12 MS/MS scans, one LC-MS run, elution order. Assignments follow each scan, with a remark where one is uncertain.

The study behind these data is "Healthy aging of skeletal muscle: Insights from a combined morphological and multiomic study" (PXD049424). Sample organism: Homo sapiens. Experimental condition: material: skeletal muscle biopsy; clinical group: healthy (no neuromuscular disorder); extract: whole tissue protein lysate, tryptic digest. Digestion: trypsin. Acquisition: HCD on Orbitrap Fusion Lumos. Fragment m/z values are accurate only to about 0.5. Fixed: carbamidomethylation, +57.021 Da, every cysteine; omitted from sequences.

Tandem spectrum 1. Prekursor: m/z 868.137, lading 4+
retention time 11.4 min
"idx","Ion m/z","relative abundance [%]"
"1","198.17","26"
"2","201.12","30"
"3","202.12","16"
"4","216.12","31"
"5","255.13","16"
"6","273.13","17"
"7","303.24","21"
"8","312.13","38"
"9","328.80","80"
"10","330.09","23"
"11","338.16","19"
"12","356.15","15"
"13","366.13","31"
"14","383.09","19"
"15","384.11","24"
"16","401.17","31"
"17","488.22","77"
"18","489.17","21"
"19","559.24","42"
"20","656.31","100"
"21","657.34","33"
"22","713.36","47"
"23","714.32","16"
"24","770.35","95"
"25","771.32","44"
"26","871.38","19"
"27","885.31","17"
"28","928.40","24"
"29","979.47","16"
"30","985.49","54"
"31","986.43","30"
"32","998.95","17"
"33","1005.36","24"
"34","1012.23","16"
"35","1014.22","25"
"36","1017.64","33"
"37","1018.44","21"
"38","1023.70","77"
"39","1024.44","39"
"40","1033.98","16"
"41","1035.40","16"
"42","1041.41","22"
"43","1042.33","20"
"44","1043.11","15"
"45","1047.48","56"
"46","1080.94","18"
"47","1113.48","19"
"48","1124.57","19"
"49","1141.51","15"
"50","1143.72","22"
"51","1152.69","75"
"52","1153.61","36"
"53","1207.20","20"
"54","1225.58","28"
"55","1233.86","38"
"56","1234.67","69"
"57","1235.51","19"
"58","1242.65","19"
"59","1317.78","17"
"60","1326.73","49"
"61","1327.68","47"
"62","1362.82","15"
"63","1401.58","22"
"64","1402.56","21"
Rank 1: GGSQAGGSGSAGQYGSDQQHHLGSGSGAGGTGGPAGQAGR as its M+1 isotope
Probability: 0.60
Next best: GGSQAGGSGSAGQYGSDQ[+0.9840]QHHLGSGSGAGGTGGPAGQAGR, 0.15; GGSQAGGSGSAGQYGSDQQ[+0.9840]HHLGSGSGAGGTGGPAGQAGR, 0.10
From protein: Myozenin-1 (MYOZ1, Q9NP98) | Residues: 114-153
What each peak is (top candidate):
b(5)++ 201.12
y(4)++ 216.12
y(3) 303.24
b(4)-H2O 312.13
y(7)++ 328.80
b(4) 330.09
b(5)-H2O 383.09
b(5)-NH3 384.11
b(5) 401.17
y(5) 488.22
y(5) isotope 489.17
y(6) 559.24
y(7) 656.31
y(7) isotope 657.34
y(8) 713.36
y(8) isotope 714.32
y(9) 770.35
y(9) isotope 771.32
y(10) 871.38
y(11) 928.40
y(12) 985.49
y(12) isotope 986.43
y(36)+++ 1047.48
y(24)++ 1080.94
y(14) 1113.48
y(26)-H2O++ 1143.72
y(26)++ 1152.69
b(27)++ 1207.20
b(28)++ 1242.65
y(29)-H2O++ 1317.78
y(29)++ 1326.73
y(18) 1401.58
y(18) isotope 1402.56

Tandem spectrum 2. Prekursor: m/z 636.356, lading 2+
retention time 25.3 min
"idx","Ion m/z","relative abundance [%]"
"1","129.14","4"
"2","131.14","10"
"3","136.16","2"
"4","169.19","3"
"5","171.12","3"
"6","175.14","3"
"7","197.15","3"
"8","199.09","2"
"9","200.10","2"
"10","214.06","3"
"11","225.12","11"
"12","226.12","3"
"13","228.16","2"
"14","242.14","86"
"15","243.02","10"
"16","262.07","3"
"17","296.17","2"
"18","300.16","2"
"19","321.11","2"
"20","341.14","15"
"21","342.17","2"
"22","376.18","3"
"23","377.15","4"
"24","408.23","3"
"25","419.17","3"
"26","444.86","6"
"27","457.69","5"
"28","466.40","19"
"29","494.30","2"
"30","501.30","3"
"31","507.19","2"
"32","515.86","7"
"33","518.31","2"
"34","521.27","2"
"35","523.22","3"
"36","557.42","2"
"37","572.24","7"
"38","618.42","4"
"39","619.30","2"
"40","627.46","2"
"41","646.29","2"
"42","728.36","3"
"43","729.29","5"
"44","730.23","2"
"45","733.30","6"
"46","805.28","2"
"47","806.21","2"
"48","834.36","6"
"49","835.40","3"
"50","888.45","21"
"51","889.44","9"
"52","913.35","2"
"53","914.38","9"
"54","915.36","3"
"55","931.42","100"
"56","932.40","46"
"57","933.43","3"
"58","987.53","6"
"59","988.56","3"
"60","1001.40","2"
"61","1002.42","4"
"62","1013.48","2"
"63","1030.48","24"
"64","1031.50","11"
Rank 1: LQVPTSQVR[+0.9840]SR
Probability: 0.90
Theoretical neutral mass: 1270.6993 Da | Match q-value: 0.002 | From protein: Myotilin (MYOT, Q9UBF9) | Residues: 220-230 | Stretches of unproven order: L1-Q2
What each peak is:
y(1) 175.14
a(2) 214.06
b(2)-NH3 225.12
b(2) 242.14
y(2) 262.07
b(3) 341.14
y(3) 419.17
y(8)++ 466.40
y(4)-NH3 501.30
y(9)++ 515.86
y(4) 518.31
b(5)-H2O 521.27
y(5) 646.29
y(6) 733.30
y(7) 834.36
y(8)-H2O 913.35
y(8)-NH3 914.38
y(8)-NH3 isotope 915.36
y(8) 931.42
y(8) isotope 932.40
y(9)-NH3 1013.48
y(9) 1030.48
y(9) isotope 1031.50

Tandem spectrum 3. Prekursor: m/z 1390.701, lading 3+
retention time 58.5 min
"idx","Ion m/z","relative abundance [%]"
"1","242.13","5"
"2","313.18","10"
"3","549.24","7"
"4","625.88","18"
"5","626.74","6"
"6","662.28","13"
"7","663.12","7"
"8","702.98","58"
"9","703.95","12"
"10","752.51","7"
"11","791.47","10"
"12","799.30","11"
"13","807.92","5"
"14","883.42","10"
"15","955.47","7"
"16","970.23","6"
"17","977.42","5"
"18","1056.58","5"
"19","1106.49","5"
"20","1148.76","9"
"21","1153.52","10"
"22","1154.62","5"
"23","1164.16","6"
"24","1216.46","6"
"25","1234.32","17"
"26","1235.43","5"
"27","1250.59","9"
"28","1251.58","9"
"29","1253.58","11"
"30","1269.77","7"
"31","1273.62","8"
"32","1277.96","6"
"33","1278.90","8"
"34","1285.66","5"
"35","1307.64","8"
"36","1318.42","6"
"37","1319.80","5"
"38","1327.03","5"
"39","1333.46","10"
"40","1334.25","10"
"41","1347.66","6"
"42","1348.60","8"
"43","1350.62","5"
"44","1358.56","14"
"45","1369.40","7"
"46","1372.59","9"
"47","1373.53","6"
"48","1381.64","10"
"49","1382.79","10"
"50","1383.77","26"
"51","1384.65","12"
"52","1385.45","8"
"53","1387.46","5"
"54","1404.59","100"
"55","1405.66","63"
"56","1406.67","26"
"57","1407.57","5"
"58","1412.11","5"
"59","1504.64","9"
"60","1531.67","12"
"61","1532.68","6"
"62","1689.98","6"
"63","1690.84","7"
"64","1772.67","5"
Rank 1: LQAVHLEGEKEIAIYQDDLEGDAQVPGPPTGVHASEISR as its M+1 isotope
Probability: 0.85
Theoretical neutral mass: 4168.0713 Da | From protein: Myomesin-2 (MYOM2, P54296) | Residues: 486-524 | Stretches of unproven order: L1-Q2, L6-E7, G8-E9, K10-I12, A13-I14, Y15-D22, G31-V32, H33-R39
What each peak is:
b(2) 242.13
b(3) 313.18
b(5) 549.24
y(12)++ or y(19)+++ 625.88
y(6) or b(6) 662.28
y(14)++ 702.98
y(15)++ 752.51
b(7) 791.47
y(7) 799.30
y(9) 955.47
b(9) 977.42
y(10) 1056.58
y(11) 1153.52
y(11) isotope 1154.62
b(11)-H2O 1216.46
b(22)++ 1234.32
y(12) 1250.59
y(12) isotope 1251.58
y(35)+++ 1253.58
b(23)++ 1269.77
y(13) 1307.64
b(24)++ 1333.46
b(12) 1347.66
y(14) 1404.59
y(14) isotope 1405.66
y(27)++ 1412.11
b(14) 1531.67
y(32)++ 1689.98

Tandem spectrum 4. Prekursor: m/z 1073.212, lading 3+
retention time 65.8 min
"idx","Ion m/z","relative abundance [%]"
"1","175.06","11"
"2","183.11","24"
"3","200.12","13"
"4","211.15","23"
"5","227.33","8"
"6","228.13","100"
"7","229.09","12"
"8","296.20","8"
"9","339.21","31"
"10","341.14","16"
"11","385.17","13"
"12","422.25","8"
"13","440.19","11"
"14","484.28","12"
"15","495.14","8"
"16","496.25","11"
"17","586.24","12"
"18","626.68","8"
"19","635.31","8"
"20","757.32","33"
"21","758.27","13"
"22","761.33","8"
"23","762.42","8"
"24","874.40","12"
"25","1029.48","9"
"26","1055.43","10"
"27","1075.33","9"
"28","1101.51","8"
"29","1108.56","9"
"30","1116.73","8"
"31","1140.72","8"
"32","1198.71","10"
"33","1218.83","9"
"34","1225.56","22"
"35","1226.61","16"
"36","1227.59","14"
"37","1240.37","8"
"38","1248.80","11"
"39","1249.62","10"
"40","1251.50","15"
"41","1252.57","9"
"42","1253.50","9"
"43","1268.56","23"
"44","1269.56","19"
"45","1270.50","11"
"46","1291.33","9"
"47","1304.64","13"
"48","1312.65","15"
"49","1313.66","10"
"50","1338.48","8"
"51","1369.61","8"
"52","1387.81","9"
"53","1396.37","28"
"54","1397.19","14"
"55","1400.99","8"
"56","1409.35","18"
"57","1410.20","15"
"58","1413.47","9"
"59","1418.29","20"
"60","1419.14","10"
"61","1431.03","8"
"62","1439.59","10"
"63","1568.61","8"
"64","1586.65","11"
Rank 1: INLPIQTYSALNFRETSPEQ[+0.9840]RGSEVHTK as its M+1 isotope
Probability: 0.80
Next best: INLPIQTYSALN[+0.9840]FRETSPEQRGSEVHTK as its M+1 isotope, 0.05
From protein: Desmin (DES, P17661) | Residues: 416-443
What each peak is (top candidate):
a(2) 200.12
b(2) 228.13
b(3) 341.14
y(3) 385.17
y(4) 484.28
y(10)++ 586.24
y(11)++ 635.31
y(7) 757.32
y(7) isotope 758.27
b(7)-H2O 762.42
b(10) 1101.51
y(11)-NH3 1251.50
y(11)-NH3 isotope 1252.57
y(11) 1268.56
y(13)-NH3 1439.59
y(14)-NH3 1568.61

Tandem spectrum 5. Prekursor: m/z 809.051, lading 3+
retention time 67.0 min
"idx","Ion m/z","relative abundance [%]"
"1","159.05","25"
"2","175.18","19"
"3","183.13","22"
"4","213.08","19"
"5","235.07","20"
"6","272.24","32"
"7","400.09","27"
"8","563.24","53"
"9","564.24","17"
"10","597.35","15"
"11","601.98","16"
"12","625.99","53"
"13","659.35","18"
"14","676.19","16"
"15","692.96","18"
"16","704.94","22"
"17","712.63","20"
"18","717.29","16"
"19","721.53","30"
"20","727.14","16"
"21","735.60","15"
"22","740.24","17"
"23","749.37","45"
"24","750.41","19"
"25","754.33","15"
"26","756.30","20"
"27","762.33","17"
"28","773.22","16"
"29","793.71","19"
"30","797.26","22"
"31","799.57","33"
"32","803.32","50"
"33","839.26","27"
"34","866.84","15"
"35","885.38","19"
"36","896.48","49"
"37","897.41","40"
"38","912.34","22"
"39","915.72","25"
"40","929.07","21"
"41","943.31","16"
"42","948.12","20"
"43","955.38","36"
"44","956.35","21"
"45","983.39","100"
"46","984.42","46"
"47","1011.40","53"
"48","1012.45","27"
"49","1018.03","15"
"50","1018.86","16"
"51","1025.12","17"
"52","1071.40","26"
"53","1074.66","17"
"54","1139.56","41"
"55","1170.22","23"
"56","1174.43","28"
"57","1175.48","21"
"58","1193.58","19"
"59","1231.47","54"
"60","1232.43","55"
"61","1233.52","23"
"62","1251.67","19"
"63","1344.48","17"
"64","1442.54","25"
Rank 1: GTWERPGGAAPLGYDFWYQPR as its M+1 isotope
Probability: 0.75
What each peak is:
y(1) 175.18
y(2) 272.24
y(3) 400.09
y(4) 563.24
y(4) isotope 564.24
b(12)++ 597.35
b(13)++ 625.99
y(11)++ 721.53
y(5) 749.37
y(5) isotope 750.41
y(6) 896.48
b(9) 912.34
b(10) 983.39
b(10) isotope 984.42
y(7) 1011.40
y(7) isotope 1012.45
y(8) 1174.43
y(8) isotope 1175.48
b(12) 1193.58
y(9) 1231.47
y(10) 1344.48

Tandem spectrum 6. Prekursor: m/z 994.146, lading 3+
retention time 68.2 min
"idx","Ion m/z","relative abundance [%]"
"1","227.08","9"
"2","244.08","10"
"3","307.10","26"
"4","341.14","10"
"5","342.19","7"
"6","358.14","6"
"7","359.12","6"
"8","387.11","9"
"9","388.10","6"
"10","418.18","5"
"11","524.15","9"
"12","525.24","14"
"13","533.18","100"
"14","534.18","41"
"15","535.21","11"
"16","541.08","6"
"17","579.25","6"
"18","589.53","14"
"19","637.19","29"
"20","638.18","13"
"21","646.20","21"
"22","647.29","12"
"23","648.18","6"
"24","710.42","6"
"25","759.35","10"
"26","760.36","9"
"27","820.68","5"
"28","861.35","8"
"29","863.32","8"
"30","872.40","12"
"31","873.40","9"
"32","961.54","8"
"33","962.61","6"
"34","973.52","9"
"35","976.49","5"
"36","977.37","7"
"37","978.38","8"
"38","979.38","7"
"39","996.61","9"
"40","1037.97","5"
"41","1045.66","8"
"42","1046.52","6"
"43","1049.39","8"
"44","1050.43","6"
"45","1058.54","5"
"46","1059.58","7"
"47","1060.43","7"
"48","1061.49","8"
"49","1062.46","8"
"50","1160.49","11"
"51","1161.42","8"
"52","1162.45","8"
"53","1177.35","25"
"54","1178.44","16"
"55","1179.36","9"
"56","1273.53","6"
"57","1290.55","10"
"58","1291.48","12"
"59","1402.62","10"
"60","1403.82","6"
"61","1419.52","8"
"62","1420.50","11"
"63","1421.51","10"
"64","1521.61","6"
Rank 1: DGVHDIPEDAQLETAENSSVIIIPECK as its M+1 isotope
Probability: 0.50
Next best: DGVHDIPEDAQ[+0.9840]LETAENSSVIIIPECK, 0.35
From protein: Titin (TTN, Q8WZ42) | Residues: 16783-16809
What each peak is (top candidate):
a(3) 244.08
y(2) 307.10
y(3)-H2O 418.18
b(5) 524.15
b(10)++ 525.24
y(4) 533.18
y(4) isotope 534.18
b(11)++ 589.53
b(6) 637.19
b(6) isotope 638.18
y(5) 646.20
y(5) isotope 647.29
b(13)++ 710.42
y(6) 759.35
b(16)++ 861.35
b(8) 863.32
y(7) 872.40
b(18)++ 961.54
b(9) 978.38
b(10) 1049.39
b(10) isotope 1050.43
y(9) 1058.54
b(11)-NH3 1160.49
b(11)-NH3 isotope 1161.42
b(11) 1177.35
b(11) isotope 1178.44
b(12)-NH3 1273.53
b(12) 1290.55
b(13) 1419.52

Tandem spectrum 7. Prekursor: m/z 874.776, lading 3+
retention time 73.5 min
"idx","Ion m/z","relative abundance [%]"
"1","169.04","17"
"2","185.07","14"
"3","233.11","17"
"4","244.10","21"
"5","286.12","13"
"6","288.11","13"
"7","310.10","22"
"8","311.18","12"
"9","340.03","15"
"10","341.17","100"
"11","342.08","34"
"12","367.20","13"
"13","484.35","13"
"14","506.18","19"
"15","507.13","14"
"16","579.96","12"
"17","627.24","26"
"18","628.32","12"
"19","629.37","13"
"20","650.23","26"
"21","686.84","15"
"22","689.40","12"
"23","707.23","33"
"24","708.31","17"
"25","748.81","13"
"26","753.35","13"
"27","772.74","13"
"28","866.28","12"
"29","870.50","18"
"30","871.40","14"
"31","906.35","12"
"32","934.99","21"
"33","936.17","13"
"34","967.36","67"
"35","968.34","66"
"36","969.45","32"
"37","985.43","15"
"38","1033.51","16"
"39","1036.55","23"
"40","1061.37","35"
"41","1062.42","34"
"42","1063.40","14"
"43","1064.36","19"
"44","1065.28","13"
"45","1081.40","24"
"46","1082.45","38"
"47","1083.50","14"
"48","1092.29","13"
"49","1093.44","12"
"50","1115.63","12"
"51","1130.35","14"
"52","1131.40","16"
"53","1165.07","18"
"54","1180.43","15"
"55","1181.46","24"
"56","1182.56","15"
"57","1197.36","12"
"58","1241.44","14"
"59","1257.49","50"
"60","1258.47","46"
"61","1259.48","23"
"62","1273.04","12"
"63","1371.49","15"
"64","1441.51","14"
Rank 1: YGVGEPLESEPVLAVNPYGPPDPPK as its M+1 isotope
Probability: 0.70
Next best: YGVGEPLESEPVLAVN[+0.9840]PYGPPDPPK, 0.15
From protein: Titin (TTN, Q8WZ42) | Residues: 22562-22586
What each peak is (top candidate):
y(2) 244.10
y(3) 341.17
y(9)++ 484.35
b(5) 506.18
b(12)++ 629.37
y(6) 650.23
y(7) 707.23
y(7) isotope 708.31
y(9) 967.36
b(10) 1061.37
y(10)-NH3 1064.36
y(10)-NH3 isotope 1065.28
y(10) 1081.40
y(11) 1180.43
b(12) 1257.49
b(12) isotope 1258.47
b(14) 1441.51

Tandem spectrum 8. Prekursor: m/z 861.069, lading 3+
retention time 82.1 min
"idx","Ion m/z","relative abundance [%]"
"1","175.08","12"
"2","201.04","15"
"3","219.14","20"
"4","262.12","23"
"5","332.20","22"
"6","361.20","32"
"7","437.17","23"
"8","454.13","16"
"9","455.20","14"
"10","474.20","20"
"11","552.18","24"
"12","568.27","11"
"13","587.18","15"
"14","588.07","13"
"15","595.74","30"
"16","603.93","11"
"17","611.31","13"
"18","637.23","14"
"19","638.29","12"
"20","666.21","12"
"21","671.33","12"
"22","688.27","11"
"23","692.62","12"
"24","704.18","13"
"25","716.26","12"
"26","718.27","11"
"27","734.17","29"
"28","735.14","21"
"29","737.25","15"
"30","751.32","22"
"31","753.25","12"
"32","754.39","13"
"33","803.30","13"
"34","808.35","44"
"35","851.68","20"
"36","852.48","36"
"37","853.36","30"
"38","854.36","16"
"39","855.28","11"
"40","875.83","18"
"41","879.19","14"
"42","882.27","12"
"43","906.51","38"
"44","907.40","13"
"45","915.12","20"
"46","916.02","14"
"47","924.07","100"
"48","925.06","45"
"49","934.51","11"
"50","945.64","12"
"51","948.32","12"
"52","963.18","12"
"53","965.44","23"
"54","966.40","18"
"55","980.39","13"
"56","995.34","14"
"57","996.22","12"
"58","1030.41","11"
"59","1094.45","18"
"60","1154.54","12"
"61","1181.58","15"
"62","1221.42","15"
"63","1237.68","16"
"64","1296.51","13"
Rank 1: AM[+15.9949]LSWEPPLEDGGSEITNYIVDK as its M+1 isotope
Probability: 0.30
What each peak is:
b(2)-H2O 201.04
b(2) 219.14
y(2) 262.12
b(3) 332.20
y(3) 361.20
y(4) 474.20
b(5)-H2O 587.18
y(5) 637.23
b(6)-H2O 716.26
b(6) 734.17
y(6) 751.32
b(15)++ 808.35
y(7) 852.48
y(16)++ 875.83
b(17)-H2O++ 906.51
y(17)++ 924.07
y(8) 965.44
y(8) isotope 966.40
y(9) 1094.45
y(10) or y(21)++ 1181.58

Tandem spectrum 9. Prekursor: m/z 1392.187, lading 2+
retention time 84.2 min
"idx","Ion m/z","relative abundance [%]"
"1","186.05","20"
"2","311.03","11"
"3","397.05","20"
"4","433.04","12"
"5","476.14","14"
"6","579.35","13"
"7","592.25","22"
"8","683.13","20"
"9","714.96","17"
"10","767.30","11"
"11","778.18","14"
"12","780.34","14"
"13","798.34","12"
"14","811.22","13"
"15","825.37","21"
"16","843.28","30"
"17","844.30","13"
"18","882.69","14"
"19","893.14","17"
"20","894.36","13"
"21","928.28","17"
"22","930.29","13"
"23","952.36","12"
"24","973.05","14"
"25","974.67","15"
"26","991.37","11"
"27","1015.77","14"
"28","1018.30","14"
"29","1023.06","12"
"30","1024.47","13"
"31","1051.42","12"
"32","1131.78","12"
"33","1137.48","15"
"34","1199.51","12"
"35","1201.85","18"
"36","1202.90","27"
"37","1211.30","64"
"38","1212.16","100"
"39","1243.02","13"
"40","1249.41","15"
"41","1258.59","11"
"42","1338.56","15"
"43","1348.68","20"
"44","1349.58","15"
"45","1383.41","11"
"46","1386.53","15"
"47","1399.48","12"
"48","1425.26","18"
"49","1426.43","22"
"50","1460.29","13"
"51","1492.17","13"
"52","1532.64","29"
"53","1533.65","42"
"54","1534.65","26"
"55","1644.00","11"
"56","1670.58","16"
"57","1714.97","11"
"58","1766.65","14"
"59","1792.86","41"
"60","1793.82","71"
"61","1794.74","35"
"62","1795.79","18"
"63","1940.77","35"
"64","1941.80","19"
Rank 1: GQLTTDQVFPYPSVLNEEQ[+0.9840]TQFLK
Probability: 0.40
Next best: GQLTTDQVFPYPSVLNEEQTQ[+0.9840]FLK, 0.35; GQLTTDQVFPYPSVLN[+0.9840]EEQTQFLK, 0.05
What each peak is (top candidate):
b(2) 186.05
y(13)++ 767.30
b(8)-H2O 825.37
b(8) 843.28
b(8) isotope 844.30
y(7) 894.36
y(9) 1137.48
y(21)++ 1243.02
y(11) 1349.58
p-H2O++ 1383.41
y(13) 1533.65
y(13) isotope 1534.65
y(15) 1793.82
y(15) isotope 1794.74
y(16) 1940.77
y(16) isotope 1941.80

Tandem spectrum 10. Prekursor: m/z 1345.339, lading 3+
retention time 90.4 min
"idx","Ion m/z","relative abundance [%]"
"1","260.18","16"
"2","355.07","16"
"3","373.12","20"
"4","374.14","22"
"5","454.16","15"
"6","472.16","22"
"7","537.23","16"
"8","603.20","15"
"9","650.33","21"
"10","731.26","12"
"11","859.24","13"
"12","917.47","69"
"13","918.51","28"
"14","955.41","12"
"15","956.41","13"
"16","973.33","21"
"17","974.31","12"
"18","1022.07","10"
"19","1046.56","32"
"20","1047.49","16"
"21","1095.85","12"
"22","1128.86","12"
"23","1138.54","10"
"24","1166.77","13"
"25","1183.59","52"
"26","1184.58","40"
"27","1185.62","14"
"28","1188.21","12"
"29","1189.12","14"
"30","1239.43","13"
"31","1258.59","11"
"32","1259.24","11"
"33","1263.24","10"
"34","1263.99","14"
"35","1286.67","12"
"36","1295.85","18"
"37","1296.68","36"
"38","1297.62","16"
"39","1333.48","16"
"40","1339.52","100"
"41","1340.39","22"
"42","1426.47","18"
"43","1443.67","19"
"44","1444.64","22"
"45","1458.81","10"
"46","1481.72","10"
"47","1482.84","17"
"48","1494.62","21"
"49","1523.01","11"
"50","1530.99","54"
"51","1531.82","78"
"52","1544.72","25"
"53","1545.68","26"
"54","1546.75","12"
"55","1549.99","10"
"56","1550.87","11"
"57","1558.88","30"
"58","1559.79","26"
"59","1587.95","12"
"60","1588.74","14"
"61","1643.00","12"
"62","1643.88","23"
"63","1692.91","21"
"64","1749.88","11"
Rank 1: EDQVMQQNPPKFDKIEDMAMLTFLHEPAVLYNLK as its M+1 isotope
Probability: 0.80
What each peak is:
y(2) 260.18
b(3)-H2O 355.07
b(3) 373.12
y(3) 374.14
b(4)-H2O 454.16
b(4) 472.16
y(4) 537.23
b(5) 603.20
y(5) 650.33
b(6) 731.26
b(7) 859.24
y(8) 917.47
y(8) isotope 918.51
y(24)+++ or b(8)-NH3 956.41
b(8) 973.33
b(8) isotope 974.31
b(17)++ 1022.07
y(9) 1046.56
y(9) isotope 1047.49
y(10) 1183.59
y(10) isotope 1184.58
y(30)+++ or b(20)++ 1188.21
b(22)-H2O++ 1286.67
y(11) 1296.68
y(11) isotope 1297.62
y(12) 1443.67
b(25)++ 1494.62
y(26)++ 1530.99
y(13) 1544.72
y(13) isotope 1545.68
b(26)++ 1558.88
y(27)++ 1587.95
b(28)++ or y(28)-H2O++ 1643.00

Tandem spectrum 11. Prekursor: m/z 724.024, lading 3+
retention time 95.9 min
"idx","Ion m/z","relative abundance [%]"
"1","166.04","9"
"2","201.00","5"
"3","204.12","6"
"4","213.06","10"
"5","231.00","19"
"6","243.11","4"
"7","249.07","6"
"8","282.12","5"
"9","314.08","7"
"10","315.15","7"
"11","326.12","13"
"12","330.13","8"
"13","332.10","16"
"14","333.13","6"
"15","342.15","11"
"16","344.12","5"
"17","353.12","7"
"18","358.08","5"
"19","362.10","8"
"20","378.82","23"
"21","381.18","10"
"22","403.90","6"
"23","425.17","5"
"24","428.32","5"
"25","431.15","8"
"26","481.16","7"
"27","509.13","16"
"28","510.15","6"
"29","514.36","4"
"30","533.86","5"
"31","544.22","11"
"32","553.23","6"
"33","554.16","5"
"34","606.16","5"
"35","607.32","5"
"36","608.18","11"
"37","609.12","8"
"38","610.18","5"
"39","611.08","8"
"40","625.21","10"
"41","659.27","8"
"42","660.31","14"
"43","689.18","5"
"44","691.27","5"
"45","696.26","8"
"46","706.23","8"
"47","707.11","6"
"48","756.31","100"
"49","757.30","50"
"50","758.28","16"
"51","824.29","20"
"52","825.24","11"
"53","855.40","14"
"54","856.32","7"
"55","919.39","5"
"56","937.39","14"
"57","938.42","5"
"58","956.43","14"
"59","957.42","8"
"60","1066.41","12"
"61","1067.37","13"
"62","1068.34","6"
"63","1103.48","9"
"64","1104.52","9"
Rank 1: VM[+15.9949]DFVTDLEFTVPDLVQGK as its M+1 isotope
Probability: 0.65
What each peak is:
y(2) 204.12
y(3)-H2O 314.08
y(6)++ 330.13
y(3) 332.10
b(3)-H2O 344.12
b(3) 362.10
y(7)++ 378.82
y(8)++ 428.32
y(4) 431.15
a(4) 481.16
b(4) 509.13
b(4) isotope 510.15
b(9)++ 533.86
y(5) 544.22
b(10)++ 607.32
b(5) 608.18
y(6) 659.27
b(6)-H2O 691.27
y(7) 756.31
y(7) isotope 757.30
b(7) 824.29
b(7) isotope 825.24
y(8) 855.40
y(8) isotope 856.32
b(8) 937.39
y(9) 956.43
y(9) isotope 957.42
b(9) 1066.41
y(10) 1103.48

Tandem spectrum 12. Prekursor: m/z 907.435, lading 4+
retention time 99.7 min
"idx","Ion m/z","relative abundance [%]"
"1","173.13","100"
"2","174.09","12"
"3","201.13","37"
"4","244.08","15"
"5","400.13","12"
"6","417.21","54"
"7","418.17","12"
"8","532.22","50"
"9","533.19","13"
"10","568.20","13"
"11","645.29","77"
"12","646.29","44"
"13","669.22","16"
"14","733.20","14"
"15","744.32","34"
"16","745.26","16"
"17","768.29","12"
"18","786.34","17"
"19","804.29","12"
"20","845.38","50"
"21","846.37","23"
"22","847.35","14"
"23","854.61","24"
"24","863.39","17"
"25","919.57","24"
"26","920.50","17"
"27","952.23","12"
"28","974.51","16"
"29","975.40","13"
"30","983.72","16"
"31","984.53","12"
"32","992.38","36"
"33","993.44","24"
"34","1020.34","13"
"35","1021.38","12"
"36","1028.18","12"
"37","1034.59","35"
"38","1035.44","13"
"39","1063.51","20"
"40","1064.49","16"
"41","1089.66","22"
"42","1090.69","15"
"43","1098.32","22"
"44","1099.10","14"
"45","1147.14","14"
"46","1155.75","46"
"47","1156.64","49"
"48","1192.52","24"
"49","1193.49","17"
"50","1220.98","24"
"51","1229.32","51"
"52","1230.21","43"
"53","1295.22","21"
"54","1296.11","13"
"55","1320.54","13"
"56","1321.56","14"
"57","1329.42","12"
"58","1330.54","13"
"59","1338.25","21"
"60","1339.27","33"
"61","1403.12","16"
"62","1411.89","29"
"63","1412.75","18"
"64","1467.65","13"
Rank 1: TVEGGSSSVFSMFDQTQIQEFKEAFTVIDQNR as its M+1 isotope
Probability: 0.75
Next best: TVEGGSSSVFSMFDQTQ[+0.9840]IQEFKEAFTVIDQNR, 0.05; TVEGGSSSVFSMFDQTQIQ[+0.9840]EFKEAFTVIDQNR, 0.05
From protein: Myosin regulatory light chain 11 (MYL11, Q96A32) | Residues: 10-41
What each peak is (top candidate):
a(2) 173.13
b(2) 201.13
y(3)-NH3 400.13
y(3) 417.21
y(3) isotope 418.17
y(4) 532.22
y(4) isotope 533.19
y(5) 645.29
y(6) 744.32
y(6) isotope 745.26
b(9)-H2O 786.34
b(9) 804.29
y(7) 845.38
y(7) isotope 846.37
y(21)+++ or y(14)++ 863.39
y(15)++ 919.57
y(16)++ 983.72
y(8) 992.38
y(8) isotope 993.44
b(11)-H2O 1020.34
y(9) 1063.51
y(9) isotope 1064.49
y(18)++ 1098.32
y(19)++ 1155.75
y(10) 1192.52
y(10) isotope 1193.49
y(20)++ 1229.32
y(11) 1320.54
y(22)++ 1338.25
y(23)++ 1411.89
y(12) 1467.65